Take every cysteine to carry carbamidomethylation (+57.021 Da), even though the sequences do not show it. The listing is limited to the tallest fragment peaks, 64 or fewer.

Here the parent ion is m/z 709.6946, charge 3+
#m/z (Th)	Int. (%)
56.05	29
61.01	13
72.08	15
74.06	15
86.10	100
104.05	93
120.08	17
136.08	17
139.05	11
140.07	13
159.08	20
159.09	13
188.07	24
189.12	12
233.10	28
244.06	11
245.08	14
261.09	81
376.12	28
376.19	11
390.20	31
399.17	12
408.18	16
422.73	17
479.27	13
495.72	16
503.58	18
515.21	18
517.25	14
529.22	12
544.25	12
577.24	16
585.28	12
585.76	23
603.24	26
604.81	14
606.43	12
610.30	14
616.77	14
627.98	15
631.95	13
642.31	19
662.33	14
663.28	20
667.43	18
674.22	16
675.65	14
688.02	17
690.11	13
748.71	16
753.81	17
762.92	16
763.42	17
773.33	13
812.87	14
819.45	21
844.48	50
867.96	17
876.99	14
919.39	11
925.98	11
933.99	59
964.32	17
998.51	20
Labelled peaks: {"y1++": 74.06, "y8": 844.48, "y14++": 762.92, "y15++": 819.45, "y17++": 933.99, "y18++": 998.51, "b2": 261.09, "b3": 376.12, "b5": 603.24, "b9++": 529.22, "b10++": 585.76, "b11++": 642.31, "y16-NH3++": 867.96, "b10-NH3++": 577.24, "a2": 233.10, "internal ED": 245.08, "L/I immonium": 86.10, "M immonium": 104.05, "y14++ M+1": 763.42}
Suggested sequence: MEDNITTDHIIPATSDILK
Certainty: 99%
Mods: none; Calculated mass: 2126.0565 Da; Precursor mass error: +2.6 ppm; Matched intensity: 49%; Backbone bonds with an ion: 9 of 18; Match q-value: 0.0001; From protein: Aconitate hydratase (citB, I3R681); Species: Haloferax mediterranei; Neutral mass: 2126.062 Da; Order taken from the database: T6-H9, P12-L18

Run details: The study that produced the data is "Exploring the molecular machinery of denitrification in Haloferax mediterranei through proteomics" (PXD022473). Taxonomy: Haloferax mediterranei ATCC 33500. Sample details: strain: R-4 (ATCC 33500); material: membrane fraction (detergent micelles); genotype: wild type; treatment: anaerobic with 50 mM nitrate (denitrifying); time: 6 days anaerobic incubation; medium: 20% salt water with 0.5% yeast extract; extract: Triton X-100 solubilised membrane proteins; method: reversed-phase peptide LC, positive ESI QTOF, Auto MS/MS. Cleavage enzyme: trypsin. Fragmentation mode: CID.